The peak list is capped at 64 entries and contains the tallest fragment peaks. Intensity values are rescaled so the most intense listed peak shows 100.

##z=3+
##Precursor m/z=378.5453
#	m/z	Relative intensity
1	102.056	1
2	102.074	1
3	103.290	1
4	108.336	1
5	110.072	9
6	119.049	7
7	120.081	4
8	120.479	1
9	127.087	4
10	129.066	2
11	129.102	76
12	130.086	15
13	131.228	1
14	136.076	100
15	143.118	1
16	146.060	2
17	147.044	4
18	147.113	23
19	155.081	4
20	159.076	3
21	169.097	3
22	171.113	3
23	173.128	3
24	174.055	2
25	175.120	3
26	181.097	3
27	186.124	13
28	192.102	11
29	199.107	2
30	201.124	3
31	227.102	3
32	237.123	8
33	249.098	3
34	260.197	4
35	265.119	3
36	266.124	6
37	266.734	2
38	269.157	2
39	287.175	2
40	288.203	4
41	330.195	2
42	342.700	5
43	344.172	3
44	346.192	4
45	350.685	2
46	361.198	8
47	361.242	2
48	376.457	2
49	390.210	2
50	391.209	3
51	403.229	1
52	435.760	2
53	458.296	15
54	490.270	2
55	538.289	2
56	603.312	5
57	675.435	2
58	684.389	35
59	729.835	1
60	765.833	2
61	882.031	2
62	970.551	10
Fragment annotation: [(147.113, "y1"), (260.197, "y2"), (361.242, "y3"), (458.296, "y4"), (684.389, "y6"), (342.700, "y6++"), (970.551, "y9"), (265.119, "b2"), (129.102, "y1-H2O"), (130.086, "y1-NH3"), (237.123, "a2"), (159.076, "internal-TG"), (171.113, "internal-PT-CO"), (181.097, "internal-PT-H2O"), (186.124, "internal-GK"), (199.107, "internal-PT"), (227.102, "internal-PE"), (538.289, "internal-PEPTI"), (102.056, "E immonium"), (136.076, "Y immonium")]
Leading candidate: YTGKPEPTIK
Chance of being right: 99%
Molecular formula: C52H84N12O16 | Precursor error: +1.1 ppm | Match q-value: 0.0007 | Protein: Titin isoform X1 (ttn.2, A0AC58GHF7) | Position in protein: 15539-15548

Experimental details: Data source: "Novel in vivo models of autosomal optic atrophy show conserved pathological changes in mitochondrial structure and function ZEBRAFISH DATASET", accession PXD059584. Sample from Danio rerio. Digest: trypsin. Spectrometer: Q Exactive. The software merged each recognised isotope cluster into one peak at charge 1.